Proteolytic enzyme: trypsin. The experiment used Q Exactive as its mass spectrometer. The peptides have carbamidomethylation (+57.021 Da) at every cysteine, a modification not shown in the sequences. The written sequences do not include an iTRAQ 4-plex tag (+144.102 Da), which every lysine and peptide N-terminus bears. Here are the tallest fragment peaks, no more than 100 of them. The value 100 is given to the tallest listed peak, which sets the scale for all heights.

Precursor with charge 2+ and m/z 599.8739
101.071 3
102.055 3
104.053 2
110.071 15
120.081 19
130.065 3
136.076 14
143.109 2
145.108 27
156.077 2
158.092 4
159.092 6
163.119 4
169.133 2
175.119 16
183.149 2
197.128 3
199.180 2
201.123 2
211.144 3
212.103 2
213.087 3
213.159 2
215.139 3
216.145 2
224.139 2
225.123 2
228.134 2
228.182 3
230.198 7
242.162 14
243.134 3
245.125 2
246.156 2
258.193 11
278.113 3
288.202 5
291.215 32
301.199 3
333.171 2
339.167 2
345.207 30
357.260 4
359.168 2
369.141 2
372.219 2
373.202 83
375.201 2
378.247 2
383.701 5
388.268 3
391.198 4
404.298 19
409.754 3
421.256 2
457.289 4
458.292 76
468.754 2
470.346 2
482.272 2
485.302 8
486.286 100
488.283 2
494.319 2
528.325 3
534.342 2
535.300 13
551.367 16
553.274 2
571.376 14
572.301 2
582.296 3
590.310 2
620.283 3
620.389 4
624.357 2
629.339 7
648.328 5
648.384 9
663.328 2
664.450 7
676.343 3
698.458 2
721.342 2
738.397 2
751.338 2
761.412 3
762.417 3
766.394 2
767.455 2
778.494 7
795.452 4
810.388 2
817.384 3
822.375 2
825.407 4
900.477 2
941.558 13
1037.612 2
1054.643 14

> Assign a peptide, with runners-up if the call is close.
LYNLFLK
Reliability: 0.99

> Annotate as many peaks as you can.
120.081 is immonium F; 136.076 is immonium Y; 145.108 is cleaved tag; 230.198 is a_1; 258.193 is b_1; 291.215 is y_1; 375.201 is internal-NLF; 391.198 is internal-YNL; 404.298 is y_2; 421.256 is b_2; 488.283 is internal-NLFL; 534.342 is y_3-NH3; 535.300 is b_3; 551.367 is y_3; 620.389 is a_4; 648.384 is b_4; 664.450 is y_4; 767.455 is a_5; 778.494 is y_5; 795.452 is b_5; 941.558 is y_6

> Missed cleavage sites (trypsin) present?
Zero.

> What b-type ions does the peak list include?
b1, b2, b3, b4 and b5.